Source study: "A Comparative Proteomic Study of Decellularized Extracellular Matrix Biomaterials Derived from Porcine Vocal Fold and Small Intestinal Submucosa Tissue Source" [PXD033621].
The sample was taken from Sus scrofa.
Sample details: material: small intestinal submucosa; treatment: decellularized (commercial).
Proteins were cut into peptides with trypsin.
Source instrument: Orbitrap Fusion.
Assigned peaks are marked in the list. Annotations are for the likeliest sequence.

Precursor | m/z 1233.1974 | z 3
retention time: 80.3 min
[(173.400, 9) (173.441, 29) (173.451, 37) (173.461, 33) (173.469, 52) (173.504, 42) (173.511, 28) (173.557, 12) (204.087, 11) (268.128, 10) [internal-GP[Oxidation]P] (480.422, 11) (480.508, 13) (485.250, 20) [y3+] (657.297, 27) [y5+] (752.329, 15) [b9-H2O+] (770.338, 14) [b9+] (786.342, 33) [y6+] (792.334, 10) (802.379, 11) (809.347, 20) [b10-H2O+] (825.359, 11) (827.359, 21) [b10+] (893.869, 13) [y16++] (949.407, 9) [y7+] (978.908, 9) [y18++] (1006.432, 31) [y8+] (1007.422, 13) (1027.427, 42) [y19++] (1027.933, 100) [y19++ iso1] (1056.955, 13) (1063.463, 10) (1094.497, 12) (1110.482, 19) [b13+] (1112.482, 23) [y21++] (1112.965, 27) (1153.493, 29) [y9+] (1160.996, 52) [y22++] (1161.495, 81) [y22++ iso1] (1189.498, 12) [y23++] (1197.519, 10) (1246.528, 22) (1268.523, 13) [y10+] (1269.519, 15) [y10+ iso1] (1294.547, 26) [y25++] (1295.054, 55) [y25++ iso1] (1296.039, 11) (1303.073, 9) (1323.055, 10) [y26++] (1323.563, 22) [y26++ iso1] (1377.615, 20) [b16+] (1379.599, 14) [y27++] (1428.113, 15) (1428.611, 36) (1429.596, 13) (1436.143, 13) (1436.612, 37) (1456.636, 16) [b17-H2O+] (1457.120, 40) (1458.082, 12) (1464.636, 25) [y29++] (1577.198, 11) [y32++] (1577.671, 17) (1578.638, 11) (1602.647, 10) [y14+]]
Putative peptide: GSQGSQGPAGP[Oxidation]P[Oxidation]GP[Oxidation]PGPP[Oxidation]GPP[Oxidation]GPSGGGYDFGYEGDFYR (55%); GSQGSQGPAGPP[Oxidation]GP[Oxidation]P[Oxidation]GPP[Oxidation]GPP[Oxidation]GPSGGGYDFGYEGDFYR (15%)
The site of the modification is ambiguous.
Neutral mass: 3696.570 Da